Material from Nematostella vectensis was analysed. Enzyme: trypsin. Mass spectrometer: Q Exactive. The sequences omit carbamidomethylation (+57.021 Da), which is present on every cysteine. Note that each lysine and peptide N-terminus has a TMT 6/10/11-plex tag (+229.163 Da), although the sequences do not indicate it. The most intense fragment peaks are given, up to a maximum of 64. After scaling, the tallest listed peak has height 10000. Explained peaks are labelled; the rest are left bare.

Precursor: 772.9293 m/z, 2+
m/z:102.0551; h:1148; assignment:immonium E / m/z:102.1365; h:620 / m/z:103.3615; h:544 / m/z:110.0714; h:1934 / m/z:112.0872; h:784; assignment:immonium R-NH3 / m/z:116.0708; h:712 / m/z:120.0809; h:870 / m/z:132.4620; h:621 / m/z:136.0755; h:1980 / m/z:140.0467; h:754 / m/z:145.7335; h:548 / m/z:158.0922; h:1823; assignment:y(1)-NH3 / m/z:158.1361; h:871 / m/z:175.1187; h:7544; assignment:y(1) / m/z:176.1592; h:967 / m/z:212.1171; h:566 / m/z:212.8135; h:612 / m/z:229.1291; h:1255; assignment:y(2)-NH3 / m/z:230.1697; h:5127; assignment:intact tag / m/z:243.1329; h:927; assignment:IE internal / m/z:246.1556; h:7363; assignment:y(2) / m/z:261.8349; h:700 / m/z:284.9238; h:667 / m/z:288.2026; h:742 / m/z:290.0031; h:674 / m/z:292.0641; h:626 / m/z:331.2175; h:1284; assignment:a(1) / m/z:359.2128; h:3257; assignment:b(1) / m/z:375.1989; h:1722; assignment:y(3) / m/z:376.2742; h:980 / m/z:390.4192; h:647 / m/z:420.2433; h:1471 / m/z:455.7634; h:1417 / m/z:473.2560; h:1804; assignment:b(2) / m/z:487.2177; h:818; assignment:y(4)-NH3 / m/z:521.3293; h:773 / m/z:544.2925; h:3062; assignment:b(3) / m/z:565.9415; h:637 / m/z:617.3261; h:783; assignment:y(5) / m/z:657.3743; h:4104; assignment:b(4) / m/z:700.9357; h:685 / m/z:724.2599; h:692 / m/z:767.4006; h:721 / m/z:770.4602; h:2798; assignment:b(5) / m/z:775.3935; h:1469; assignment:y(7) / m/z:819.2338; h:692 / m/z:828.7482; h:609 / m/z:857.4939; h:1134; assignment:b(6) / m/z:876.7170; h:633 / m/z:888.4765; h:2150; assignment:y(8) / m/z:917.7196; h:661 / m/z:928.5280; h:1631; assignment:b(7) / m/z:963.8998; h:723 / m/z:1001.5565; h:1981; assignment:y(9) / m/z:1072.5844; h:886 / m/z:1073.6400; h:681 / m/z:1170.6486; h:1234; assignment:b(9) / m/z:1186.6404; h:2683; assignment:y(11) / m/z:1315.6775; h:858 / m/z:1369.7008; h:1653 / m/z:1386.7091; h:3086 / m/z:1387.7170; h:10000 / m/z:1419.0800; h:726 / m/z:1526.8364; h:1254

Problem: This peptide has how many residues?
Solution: Residue count: 12.

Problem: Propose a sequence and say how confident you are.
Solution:
1. ENAILSAIEEAR, almost certain

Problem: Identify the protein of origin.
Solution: Nuclear pore protein (NEMVEDRAFT_v1g242660, A7S3U8), residues 104 to 115.

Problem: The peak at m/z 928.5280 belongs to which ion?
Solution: What appears at m/z 928.5280 is b(7), namely the first 7 residues (ENAILSA), charge 1+.

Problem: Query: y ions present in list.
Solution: y1, y2, y3, y5, y7, y8, y9 and y11.